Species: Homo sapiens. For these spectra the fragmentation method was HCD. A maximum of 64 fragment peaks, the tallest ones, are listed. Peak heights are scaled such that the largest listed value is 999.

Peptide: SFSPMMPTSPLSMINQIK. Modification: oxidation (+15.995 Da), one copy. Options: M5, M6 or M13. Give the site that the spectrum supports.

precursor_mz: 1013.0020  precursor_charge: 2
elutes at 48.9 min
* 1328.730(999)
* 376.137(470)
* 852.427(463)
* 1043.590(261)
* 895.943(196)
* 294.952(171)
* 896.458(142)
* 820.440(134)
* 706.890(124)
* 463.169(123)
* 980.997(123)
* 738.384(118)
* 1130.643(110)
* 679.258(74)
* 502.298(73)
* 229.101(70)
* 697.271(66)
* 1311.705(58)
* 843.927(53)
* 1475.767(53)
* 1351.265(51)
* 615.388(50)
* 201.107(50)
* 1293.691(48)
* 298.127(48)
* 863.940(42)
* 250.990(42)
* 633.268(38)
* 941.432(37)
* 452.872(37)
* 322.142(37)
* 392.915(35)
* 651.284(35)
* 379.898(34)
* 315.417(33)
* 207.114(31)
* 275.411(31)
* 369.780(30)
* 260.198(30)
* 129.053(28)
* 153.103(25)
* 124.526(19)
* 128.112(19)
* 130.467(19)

Putting the modification on M6 matches y13^2+ at 738.384 and y13 at 1475.767; putting it on M5 does not. Compatible with y9 at 1043.590, y10 at 1130.643 and y12 at 1328.730: M6. Not compatible: M13. The peptide is SFSPMM(+15.99)PTSPLSMINQIK, with the modification on M6.

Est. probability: 99%
Ions assigned:
* 201.107 = PM-28 internal
* 207.114 = a2
* 229.101 = PM internal
* 260.198 = y2
* 322.142 = b3
* 376.137 = PMM(+15.99) internal
* 463.169 = SPMM(+15.99) internal
* 502.298 = y4
* 615.388 = y5
* 679.258 = b6-18
* 697.271 = b6
* 738.384 = y13^2+
* 820.440 = y15-64^2+
* 843.927 = y15-17^2+
* 852.427 = y15^2+
* 895.943 = y16^2+
* 980.997 = precursor-64^2+
* 1043.590 = y9
* 1130.643 = y10
* 1311.705 = y12-17
* 1328.730 = y12
* 1475.767 = y13